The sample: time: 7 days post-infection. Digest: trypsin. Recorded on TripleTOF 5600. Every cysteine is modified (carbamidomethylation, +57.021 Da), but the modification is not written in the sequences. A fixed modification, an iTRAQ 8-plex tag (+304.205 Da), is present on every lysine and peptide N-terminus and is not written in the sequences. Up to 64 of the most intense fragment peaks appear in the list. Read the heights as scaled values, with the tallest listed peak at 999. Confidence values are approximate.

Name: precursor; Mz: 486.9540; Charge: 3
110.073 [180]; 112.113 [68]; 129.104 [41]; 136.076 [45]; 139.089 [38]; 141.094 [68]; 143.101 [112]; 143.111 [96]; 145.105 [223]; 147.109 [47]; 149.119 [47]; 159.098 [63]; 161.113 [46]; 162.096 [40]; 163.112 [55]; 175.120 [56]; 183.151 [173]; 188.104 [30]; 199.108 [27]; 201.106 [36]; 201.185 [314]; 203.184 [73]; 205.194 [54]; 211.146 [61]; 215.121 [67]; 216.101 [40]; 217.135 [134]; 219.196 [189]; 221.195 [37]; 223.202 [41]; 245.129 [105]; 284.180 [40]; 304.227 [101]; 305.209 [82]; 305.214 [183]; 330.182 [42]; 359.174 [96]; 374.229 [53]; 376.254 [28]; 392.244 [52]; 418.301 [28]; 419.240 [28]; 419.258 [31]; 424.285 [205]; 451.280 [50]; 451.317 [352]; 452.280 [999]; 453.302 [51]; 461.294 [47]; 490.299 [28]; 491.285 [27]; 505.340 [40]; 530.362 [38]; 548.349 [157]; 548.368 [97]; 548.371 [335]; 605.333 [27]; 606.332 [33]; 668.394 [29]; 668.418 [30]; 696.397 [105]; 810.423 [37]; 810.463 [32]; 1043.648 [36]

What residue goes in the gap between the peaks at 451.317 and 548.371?
For a gap of 97.054, the match is proline (P), with residue mass 97.053.

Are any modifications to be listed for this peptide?
The answer is no.

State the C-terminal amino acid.
K, lysine.

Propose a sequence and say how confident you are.
FPFNTPK
How sure: highly likely, 90%

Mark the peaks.
305.214,tag ion
359.174,int PFN
424.285,a1
451.317,y1
452.280,b1
530.362,y2-H2O
548.371,y2
668.418,a3
696.397,b3

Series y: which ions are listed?
y1 and y2.

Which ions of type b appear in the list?
b1 and b3.